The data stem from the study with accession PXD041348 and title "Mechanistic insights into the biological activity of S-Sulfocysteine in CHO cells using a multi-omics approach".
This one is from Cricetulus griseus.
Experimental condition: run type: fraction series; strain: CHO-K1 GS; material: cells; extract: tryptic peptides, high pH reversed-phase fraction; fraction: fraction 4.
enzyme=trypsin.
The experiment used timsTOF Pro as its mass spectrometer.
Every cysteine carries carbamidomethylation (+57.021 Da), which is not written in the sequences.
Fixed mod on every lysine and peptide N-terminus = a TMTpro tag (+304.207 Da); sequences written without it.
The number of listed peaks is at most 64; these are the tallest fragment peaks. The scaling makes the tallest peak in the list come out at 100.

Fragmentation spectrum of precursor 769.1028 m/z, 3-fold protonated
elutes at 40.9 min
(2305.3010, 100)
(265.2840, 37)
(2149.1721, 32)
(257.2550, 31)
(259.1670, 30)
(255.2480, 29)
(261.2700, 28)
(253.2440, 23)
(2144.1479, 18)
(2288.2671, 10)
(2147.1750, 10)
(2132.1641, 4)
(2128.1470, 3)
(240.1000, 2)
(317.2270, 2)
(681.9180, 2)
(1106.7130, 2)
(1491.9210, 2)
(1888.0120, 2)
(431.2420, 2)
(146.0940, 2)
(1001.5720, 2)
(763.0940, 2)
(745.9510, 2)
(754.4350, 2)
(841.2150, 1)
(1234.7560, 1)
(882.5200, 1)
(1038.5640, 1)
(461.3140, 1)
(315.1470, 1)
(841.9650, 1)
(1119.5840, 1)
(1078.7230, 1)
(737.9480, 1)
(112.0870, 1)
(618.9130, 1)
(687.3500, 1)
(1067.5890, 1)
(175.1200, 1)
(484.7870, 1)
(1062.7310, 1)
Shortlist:
* LKQQQQQQQQQQR (90%)
Calculated monoisotopic mass: 2304.2908 Da; Bond coverage: 8 of 12; Observed mass: 2304.287 Da; Order not shown by the fragments: K2-Q4
Fragment annotation:
112.0870	imm(R-NH3)
175.1200	y1
431.2420	y3
681.9180	b6²⁺
687.3500	y5
745.9510	b7²⁺
763.0940	precursor-H2O³⁺
1078.7230	a4
1106.7130	b4
1234.7560	b5
1888.0120	y12
2305.3010	precursor